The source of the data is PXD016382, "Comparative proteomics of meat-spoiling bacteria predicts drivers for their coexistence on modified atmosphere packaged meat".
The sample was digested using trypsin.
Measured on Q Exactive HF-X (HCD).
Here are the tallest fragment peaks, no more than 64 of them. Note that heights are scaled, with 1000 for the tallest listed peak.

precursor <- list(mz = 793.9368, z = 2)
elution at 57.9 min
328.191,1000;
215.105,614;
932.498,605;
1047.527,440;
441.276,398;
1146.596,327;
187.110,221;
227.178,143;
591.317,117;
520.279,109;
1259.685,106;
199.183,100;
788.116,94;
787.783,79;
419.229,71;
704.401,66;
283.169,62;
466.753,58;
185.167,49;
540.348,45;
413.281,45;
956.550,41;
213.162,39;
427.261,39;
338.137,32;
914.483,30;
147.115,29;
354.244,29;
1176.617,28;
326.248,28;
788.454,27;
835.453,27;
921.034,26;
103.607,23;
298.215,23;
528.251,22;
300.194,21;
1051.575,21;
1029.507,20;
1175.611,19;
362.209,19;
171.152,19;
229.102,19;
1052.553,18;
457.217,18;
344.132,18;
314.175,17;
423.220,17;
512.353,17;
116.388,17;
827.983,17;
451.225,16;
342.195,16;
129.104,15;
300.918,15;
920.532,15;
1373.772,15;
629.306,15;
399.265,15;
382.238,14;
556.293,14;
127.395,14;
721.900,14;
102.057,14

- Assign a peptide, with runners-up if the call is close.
  DVLLVDPMLATGGSAK (near certain, 99%)

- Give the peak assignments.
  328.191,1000 b3+;
215.105,614 b2+;
932.498,605 y10+;
1047.527,440 y11+;
441.276,398 b4+;
1146.596,327 y12+;
187.110,221 a2+;
227.178,143 LL internal;
591.317,117 y7+;
520.279,109 y6+;
1259.685,106 y13+;
199.183,100 LL-CO internal;
788.116,94 unknown;
787.783,79 unknown;
419.229,71 y5+;
704.401,66 y8+;
283.169,62 unknown;
466.753,58 y10++;
185.167,49 VL-CO internal;
540.348,45 b5+;
413.281,45 a4+;
956.550,41 unknown;
213.162,39 VL internal;
427.261,39 unknown;
338.137,32 unknown;
914.483,30 y10-H2O+;
147.115,29 y1+;
354.244,29 unknown;
1176.617,28 unknown;
326.248,28 VLL internal;
788.454,27 unknown;
835.453,27 y9+;
921.034,26 unknown;
103.607,23 unknown;
298.215,23 unknown;
528.251,22 unknown;
300.194,21 a3+;
1051.575,21 unknown;
1029.507,20 y11-H2O+;
1175.611,19 unknown;
362.209,19 y4+;
171.152,19 unknown;
229.102,19 PM internal;
1052.553,18 unknown;
457.217,18 DPML internal;
344.132,18 DPM internal;
314.175,17 unknown;
423.220,17 unknown;
512.353,17 a5+;
116.388,17 unknown;
827.983,17 unknown;
451.225,16 unknown;
342.195,16 unknown;
129.104,15 y1-H2O+;
300.918,15 unknown;
920.532,15 unknown;
1373.772,15 unknown;
629.306,15 unknown;
399.265,15 unknown;
382.238,14 unknown;
556.293,14 unknown;
127.395,14 unknown;
721.900,14 unknown;
102.057,14 unknown

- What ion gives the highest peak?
  Assignment for m/z 328.191: b3+, i.e. the first 3 residues (DVL), charge 1+.